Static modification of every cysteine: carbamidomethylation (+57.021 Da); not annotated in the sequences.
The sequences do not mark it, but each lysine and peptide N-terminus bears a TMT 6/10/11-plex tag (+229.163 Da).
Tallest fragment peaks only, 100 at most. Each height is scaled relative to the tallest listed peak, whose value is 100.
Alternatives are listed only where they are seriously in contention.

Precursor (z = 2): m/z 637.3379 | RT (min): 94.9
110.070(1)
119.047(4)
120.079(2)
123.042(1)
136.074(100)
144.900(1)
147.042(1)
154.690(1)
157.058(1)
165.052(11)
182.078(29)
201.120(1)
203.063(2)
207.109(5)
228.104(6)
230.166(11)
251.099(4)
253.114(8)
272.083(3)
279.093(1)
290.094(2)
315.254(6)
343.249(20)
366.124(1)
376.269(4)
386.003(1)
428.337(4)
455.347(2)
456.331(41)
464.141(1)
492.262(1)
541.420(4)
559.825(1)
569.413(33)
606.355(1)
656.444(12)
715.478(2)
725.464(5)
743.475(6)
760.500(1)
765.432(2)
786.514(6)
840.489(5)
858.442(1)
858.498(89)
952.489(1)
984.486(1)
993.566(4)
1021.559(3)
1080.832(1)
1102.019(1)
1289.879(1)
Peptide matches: {"LIISSDYAY": 0.99}
Modifications: only the fixed ones
Molecular formula: C57[13C]4H93N10[15N]O18
Calculated mass: 1272.6805 Da
Error: -15.1 ppm
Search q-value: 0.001
Protein: Peptidyl-prolyl cis-trans isomerase FKBP1A (Fkbp1a, P26883)
Protein's organism: Mus musculus
Neutral mass: 1272.661 Da
Residues the ladder does not order: none
Explained peaks:
Y immonium: 136.074
y1+: 182.078
internal IS: 201.120
internal SD: 203.063
whole tag: 230.166
internal DY-CO: 251.099
y2+: 253.114
internal SSD-H2O: 272.083
internal DY: 279.093
internal SSD: 290.094
a1+: 315.254
b1+: 343.249
internal SDY: 366.124
a2+: 428.337
b2+: 456.331
a3+: 541.420
b3+: 569.413
b4+: 656.444
a5+: 715.478
b5-H2O+: 725.464
b5+: 743.475
b6-H2O+: 840.489
b6+: 858.498
a7+: 993.566
b7+: 1021.559

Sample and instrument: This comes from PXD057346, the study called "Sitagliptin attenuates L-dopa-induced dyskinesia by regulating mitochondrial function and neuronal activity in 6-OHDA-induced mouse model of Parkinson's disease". Source organism: Mus musculus. Conditions of this sample: run type: fraction series; material: striatum; mixed conditions: vehicle + L-dopa and sitagliptin + L-dopa; fraction: fraction 03. Protein digestion was performed with trypsin. Spectra from Orbitrap Exploris 240, fragmentation method HCD.